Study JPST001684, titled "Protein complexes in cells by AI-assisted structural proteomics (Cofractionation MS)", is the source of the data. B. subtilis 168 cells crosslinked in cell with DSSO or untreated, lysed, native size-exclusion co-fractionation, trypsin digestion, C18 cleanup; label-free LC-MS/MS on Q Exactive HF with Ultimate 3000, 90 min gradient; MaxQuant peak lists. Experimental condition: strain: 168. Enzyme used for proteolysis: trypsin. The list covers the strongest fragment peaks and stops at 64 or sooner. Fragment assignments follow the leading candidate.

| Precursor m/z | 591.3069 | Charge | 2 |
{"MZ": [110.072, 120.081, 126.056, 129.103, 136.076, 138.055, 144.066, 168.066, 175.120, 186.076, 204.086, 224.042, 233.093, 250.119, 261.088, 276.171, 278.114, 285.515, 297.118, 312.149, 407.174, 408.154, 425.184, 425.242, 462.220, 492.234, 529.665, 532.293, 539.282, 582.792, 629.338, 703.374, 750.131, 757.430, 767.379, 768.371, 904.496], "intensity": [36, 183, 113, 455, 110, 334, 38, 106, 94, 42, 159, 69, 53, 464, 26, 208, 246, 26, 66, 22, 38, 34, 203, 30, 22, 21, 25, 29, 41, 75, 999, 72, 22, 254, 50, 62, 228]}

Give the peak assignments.
y1 = 175.120 | y6 = 629.338 | y7 = 757.430 | y8 = 904.496 | b2 = 278.114 | b3 = 425.184 | b2-17 = 261.088 | b3-18 = 407.174 | b3-17 = 408.154 | a2 = 250.119 | parent-17^2 = 582.792 | int. FK = 276.171 | imm(F) = 120.081 | imm(Y) = 136.076

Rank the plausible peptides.
NYFKPSGNVR
Match confidence: very high
Runners-up: none close